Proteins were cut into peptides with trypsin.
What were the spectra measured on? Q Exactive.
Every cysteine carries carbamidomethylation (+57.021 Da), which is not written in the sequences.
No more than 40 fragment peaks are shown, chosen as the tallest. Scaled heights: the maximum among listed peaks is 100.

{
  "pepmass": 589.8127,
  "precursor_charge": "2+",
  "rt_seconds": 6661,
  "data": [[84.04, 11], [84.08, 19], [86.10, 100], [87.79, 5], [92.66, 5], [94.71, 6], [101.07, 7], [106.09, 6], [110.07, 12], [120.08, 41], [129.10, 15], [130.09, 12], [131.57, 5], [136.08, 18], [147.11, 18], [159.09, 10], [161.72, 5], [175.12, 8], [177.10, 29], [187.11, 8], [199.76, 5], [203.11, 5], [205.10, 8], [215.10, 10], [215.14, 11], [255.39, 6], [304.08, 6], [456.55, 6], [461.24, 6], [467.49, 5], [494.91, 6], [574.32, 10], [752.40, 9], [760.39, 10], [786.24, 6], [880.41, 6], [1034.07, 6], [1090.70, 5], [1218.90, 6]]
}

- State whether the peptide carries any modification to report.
  No, nothing to report.

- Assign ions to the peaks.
  84.04 imm. E-18, 84.08 imm. K-17, 86.10 imm. L/I, 120.08 imm. F, 129.10 y_1-18, 130.09 y_1-17, 147.11 y_1, 159.09 imm. W, 177.10 a_2, 205.10 b_2, 215.14 IT internal, 461.24 y_4, 574.32 y_5, 760.39 y_6

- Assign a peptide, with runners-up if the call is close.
  GFITWLNAEK, 0.99

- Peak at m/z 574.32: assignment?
  m/z 574.32 corresponds to y_5, i.e. the last 5 residues (LNAEK), charge 1+.

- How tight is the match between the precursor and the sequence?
  The m/z calculates to 589.8139, so the error is -2.0 ppm.

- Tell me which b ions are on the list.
  b2.